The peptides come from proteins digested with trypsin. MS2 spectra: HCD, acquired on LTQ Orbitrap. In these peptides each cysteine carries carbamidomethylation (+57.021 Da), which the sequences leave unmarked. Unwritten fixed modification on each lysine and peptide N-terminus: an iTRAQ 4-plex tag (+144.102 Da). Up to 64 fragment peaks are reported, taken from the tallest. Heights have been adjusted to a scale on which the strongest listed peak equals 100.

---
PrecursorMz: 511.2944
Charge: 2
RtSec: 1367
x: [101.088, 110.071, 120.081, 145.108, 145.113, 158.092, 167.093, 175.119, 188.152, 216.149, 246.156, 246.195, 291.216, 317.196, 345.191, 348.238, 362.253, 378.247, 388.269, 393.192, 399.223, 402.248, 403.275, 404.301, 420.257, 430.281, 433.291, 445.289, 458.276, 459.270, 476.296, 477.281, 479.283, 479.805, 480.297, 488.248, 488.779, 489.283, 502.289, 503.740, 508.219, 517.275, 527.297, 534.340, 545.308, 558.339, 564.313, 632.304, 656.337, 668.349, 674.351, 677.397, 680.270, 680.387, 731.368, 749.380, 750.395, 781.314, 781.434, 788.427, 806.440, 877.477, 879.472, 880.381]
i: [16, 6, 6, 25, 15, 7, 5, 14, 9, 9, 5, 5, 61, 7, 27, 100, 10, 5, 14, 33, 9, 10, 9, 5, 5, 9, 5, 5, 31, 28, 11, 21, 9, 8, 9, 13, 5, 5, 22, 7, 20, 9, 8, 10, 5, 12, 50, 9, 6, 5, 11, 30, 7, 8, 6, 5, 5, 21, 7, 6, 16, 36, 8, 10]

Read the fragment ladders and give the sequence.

The precursor ion (m/z 511.2944, charge 2+) has a neutral mass of 1020.574 Da.

y ions read from the C-terminal end; the starting point is water plus a proton (19.018):
y1 291.216: +272.198 = K(+144.10)
y2 348.238: +57.022 = G
y3 477.281: +129.043 = E
y4 564.313: +87.032 = S
y5 677.397: +113.084 = L/I
y6 806.440: +129.043 = E
Remainder from the last y ion to MH+: 215.14 = A with the terminal +144.10

b ladder from the N-terminus, baseline proton = 1.007:
b1 216.149: +215.142 = A with the terminal +144.10
b2 345.191: +129.042 = E
b3 458.276: +113.085 = L/I
b4 545.308: +87.032 = S
b5 674.351: +129.043 = E
b6 731.368: +57.017 = G
End of the b ladder to MH+ - H2O: 272.20 = K(+144.10)

The peptide in the match is AELSEGK, at 1020.570 Da by calculation. The masses do not tell L from I, so that choice is not read from the ladders.

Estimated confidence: confident
Fragment annotation: {"188.152": "a1", "216.149": "b1", "291.216": "y1", "317.196": "a2", "345.191": "b2", "348.238": "y2", "430.281": "a3", "458.276": "b3", "459.270": "y3-18", "477.281": "y3", "502.289": "precursor-18^2", "527.297": "b4-18", "545.308": "b4", "564.313": "y4", "656.337": "b5-18", "674.351": "b5", "677.397": "y5", "731.368": "b6", "788.427": "y6-18", "806.440": "y6"}